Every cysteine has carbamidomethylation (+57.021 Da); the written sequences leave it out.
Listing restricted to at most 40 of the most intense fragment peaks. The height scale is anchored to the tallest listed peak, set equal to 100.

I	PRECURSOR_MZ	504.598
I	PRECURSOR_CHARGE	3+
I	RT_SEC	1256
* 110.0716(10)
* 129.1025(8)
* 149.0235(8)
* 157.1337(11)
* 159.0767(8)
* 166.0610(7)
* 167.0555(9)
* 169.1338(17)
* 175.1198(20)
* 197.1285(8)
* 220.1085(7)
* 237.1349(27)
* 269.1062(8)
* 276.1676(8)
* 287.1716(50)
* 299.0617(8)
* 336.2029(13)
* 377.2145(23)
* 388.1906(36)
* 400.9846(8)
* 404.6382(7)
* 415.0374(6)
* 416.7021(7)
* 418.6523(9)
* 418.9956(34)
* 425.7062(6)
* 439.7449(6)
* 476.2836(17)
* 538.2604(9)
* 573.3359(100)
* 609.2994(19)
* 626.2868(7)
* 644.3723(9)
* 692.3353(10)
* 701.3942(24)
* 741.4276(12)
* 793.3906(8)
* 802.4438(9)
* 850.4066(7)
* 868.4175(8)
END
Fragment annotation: immonium H 110.0716 | TG internal 159.0767 | PV-CO internal 169.1338 | y(1) 175.1198 | PV internal 197.1285 | b(2) 237.1349 | y(2) 276.1676 | y(5)^2 287.1716 | b(3) 336.2029 | y(3) 377.2145 | b(9)-H2O^2 425.7062 | y(4) 476.2836 | b(5) 538.2604 | y(5) 573.3359 | b(6) 609.2994 | y(6) 644.3723 | b(7)-H2O 692.3353 | y(7) 701.3942 | b(8)-H2O 793.3906 | y(8) 802.4438 | b(9)-H2O 850.4066 | b(9) 868.4175
Proposed sequence: VHVSDATTGAPVTTR
Chance of being right: 99%
Explained intensity: 67% | Cleavages seen: 12 of 14 | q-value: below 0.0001 | Taxon: Frankia alni | Precursor neutral mass: 1510.772 Da

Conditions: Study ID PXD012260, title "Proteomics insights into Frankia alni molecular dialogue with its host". This sample is of Frankia alni ACN14a origin. The proteins underwent trypsin digestion. The peptides were measured on Q Exactive.